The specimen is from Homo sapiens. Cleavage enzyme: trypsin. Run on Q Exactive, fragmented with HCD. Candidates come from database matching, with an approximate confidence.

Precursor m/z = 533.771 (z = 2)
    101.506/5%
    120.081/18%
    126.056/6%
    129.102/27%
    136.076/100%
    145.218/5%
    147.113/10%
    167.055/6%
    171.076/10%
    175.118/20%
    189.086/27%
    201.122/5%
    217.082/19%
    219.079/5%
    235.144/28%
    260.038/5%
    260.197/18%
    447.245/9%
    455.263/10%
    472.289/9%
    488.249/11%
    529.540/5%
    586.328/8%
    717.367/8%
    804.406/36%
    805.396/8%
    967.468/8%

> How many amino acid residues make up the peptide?
Peptide length = 9 residues.

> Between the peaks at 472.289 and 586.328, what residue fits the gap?
The gap amounts to 114.039; the matching residue is asparagine (N) at residue mass 114.043.

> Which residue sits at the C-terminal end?
Arginine, i.e. R.

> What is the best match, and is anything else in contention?
VYSMNPSIR
Estimated confidence: very strong

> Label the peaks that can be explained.
Imm-Y 136.08
y(1) 175.12
int. SI 201.12
int. SM 219.08
a(2) 235.14
y(4)-NH3 455.26
y(4) 472.29
y(5) 586.33
y(6) 717.37
y(7) 804.41
y(8) 967.47

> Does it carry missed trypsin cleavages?
The peptide contains none.

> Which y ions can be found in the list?
y1, y4, y5, y6, y7 and y8.

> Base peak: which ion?
The signal at m/z 136.076 is annotated Imm-Y: the immonium ion of tyrosine.

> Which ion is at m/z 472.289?
That's y(4) at m/z 472.289, in other words the last 4 residues (PSIR), charge 1+.